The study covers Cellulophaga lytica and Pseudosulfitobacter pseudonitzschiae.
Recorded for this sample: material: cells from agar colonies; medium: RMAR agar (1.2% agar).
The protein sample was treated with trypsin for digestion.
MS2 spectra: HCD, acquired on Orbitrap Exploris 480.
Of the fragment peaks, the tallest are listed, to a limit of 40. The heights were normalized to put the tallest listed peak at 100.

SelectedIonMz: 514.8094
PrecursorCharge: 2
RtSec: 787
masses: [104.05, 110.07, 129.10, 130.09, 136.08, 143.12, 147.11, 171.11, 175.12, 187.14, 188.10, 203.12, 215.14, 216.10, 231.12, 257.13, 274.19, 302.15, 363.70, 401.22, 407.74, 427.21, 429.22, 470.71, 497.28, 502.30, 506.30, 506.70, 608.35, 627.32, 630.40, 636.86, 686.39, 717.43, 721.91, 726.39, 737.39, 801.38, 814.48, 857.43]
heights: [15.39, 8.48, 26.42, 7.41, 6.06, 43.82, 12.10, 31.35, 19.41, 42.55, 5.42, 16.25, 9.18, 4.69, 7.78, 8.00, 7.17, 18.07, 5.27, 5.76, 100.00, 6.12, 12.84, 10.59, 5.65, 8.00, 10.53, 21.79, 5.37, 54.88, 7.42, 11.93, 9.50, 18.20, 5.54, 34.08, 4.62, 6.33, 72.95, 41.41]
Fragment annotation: 175.12: y1 | 274.19: y2 | 502.30: y4 | 630.40: y5 | 717.43: y6 | 814.48: y7 | 407.74: y7^2 | 215.14: b2 | 187.14: a2 | 506.30: p-NH3^2
Best candidate: TLPSKVEVR
Chance of being right: 0.99
Mods: none | Elemental formula: C45H81N13O14 | Monoisotopic mass: 1027.6026 Da | Bonds covered: 6 of 8 | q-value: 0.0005 | Source protein: 3-oxoacyl-(Acyl-carrier-protein) reductase (Celly_0716, F0RBT3) | Observed mass: 1027.604 Da | Stretches of unproven order: T1-L2, V6-E7